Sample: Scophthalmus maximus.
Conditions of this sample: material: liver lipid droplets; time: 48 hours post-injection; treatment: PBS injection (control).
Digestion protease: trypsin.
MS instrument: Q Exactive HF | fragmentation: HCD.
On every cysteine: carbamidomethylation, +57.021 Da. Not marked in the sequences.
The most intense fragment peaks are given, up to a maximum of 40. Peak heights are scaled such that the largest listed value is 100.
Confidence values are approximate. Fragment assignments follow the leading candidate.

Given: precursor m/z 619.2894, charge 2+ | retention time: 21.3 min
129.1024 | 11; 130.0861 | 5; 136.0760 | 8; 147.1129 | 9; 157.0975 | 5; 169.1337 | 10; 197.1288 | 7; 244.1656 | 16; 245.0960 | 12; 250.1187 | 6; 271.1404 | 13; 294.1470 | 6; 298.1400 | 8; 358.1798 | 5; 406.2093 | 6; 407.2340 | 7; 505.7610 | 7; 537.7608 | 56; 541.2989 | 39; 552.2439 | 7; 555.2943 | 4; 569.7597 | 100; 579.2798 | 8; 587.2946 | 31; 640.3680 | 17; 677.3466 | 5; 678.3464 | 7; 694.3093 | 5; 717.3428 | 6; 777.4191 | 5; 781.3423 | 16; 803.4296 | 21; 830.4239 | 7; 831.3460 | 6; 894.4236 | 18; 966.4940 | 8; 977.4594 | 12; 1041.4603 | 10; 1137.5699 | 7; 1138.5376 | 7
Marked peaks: 569.7597: y10^2, 537.7608: y10-CH4SO^2, 587.2946: prec-CH4SO^2, 894.4236: y8, 781.3423: y7, 977.4594: y9-CH4SO, 129.1024: y1-H2O, 169.1337: a2, 1041.4603: y9, 147.1129: y1, 579.2798: y5, 830.4239: y8-CH4SO, 407.2340: y3, 197.1288: b2, 717.3428: y7-CH4SO, 294.1470: y2, 831.3460: b8, 694.3093: y6, 130.0861: y1-NH3, 358.1798: internal PM[Oxidation]L
Likeliest peptide: VPM[Oxidation]LSDGDLM[Oxidation]K
How sure: probable, 90%
Precursor mass error: -7.1 ppm
Share of listed intensity explained: 62%
Backbone bonds with an ion: 9 of 10
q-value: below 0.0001
Protein: Dehydrogenase/reductase 9 (DHRS9, A0A2U9AVC4)
Position in protein: 254-264
Protein's organism: Scophthalmus maximus
Measured neutral mass: 1236.564 Da
Probable co-eluting peptide: VGNYYVPAEPK, 2+, precursor 618.82. Ions: 157.0975: b2, 244.1656: y2, 271.1404: b3, 541.2989: y5, 640.3680: y6, 803.4296: y7, 966.4940: y8